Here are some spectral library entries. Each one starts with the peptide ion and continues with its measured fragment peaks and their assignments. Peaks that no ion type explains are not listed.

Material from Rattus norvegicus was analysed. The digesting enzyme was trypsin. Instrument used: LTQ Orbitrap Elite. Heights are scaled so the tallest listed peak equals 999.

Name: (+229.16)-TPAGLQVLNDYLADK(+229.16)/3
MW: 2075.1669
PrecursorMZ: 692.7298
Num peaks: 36
101.072 176 immonium Q
136.076 246 immonium Y
200.140 53 QV-CO internal
202.083 32 ND-CO internal
228.135 84 QV internal
230.077 147 ND internal
230.170 331 tag ion
242.151 62 LQ internal
299.172 29 GLQ internal
303.223 32 a1
327.204 29 VLN internal
331.218 173 b1
343.161 163 LND internal
376.276 652 y1
393.140 114 NDY internal
442.231 54 VLND internal
467.261 45 PAGLQ internal
471.314 35 a3
491.303 434 y2
499.308 167 b3
556.329 919 b4
562.340 910 y3
641.419 110 a5
669.413 645 b5
675.424 432 y4
769.474 79 a6
797.472 999 b6
838.487 200 y5
868.545 47 a7
896.540 400 b7
953.511 98 y6
1009.628 73 b8
1067.557 159 y7
1123.671 32 b9
1180.642 42 y8
1238.689 106 b10
Est. probability: 99%

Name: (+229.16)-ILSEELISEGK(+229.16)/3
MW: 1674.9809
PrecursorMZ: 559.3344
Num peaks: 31
102.056 152 immonium E
173.129 18 LS-CO internal
183.113 18 LS-H2O internal
189.087 66 SE-CO internal
199.072 34 SE-H2O internal
201.124 34 LS internal
217.082 61 SE internal
230.170 215 tag ion
259.093 15 EE internal
272.669 30 y3-H2O++
315.259 26 a1
343.254 107 b1
376.276 189 y1
433.297 519 y2
456.338 98 b2
525.359 31 b3-H2O
543.370 96 b3
544.330 60 y3-H2O
562.340 197 y3
631.362 44 y4-H2O
644.417 39 a4
649.372 671 y4
654.404 19 b4-H2O
672.413 332 b4
762.456 105 y5
773.461 147 a5
801.456 999 b5
886.547 73 a6
896.521 15 b6-H2O
914.540 379 b6
1027.626 33 b7
Est. probability: 99%

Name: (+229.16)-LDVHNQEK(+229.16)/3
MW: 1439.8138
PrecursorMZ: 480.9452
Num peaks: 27
110.071 979 immonium H
209.140 29 VH-CO internal
230.170 444 tag ion
237.134 72 VH internal
243.108 27 NQ internal
252.109 49 HN internal
308.187 23 y3-H2O++
315.259 46 a1
343.254 79 b1
347.708 129 b4++
376.276 344 y1
404.729 99 b5++
434.230 48 y5-NH3++
442.743 65 y5++
458.281 999 b2
468.759 21 b6++
475.272 39 p-NH3+++
487.308 41 y2-H2O
505.318 245 y2
529.355 126 a3
557.349 567 b3
616.349 89 y3-NH3
633.377 138 y3
666.414 39 a4
694.409 79 b4
730.393 93 y4-NH3
747.420 191 y4
Est. probability: 99%